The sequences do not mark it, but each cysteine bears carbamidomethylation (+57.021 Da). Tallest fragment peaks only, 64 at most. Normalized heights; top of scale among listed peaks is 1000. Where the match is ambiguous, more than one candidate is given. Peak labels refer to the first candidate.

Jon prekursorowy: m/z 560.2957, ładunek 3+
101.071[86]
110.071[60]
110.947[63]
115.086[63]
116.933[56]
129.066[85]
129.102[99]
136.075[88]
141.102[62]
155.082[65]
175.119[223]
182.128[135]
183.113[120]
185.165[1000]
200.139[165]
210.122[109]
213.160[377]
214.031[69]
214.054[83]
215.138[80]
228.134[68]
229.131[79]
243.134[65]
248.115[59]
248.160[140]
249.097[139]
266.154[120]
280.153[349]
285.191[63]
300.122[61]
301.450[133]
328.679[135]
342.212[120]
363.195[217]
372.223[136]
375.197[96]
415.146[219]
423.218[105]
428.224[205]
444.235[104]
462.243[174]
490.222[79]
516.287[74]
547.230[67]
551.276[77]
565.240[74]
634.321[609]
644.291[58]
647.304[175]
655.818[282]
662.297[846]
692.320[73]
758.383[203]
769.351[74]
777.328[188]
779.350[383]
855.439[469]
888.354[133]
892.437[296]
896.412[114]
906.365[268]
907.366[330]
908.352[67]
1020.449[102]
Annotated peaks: 175.119 y1, 516.287 y4, 758.383 y6, 855.439 y7, 428.224 y7 2+, 462.243 b4, 280.153 b5 2+, 328.679 b6 2+, 248.115 b2-H2O, 249.097 b2-NH3, 444.235 b4-H2O, 101.071 a1, 110.071 H immonium
Candidate: QHPVPPPAPNQNQVR (almost certain)
Modified residues: none; Mass error: -2.8 ppm; Matched intensity: 21%; Precursor neutral mass: 1677.865 Da; Order not fixed by the main ion series: Q1-V4, P7-A8, N10-Q11, N12-V14

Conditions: The origin of the sample is Sus scrofa domesticus. The proteins underwent trypsin digestion. Run on Q Exactive HF, fragmented with HCD.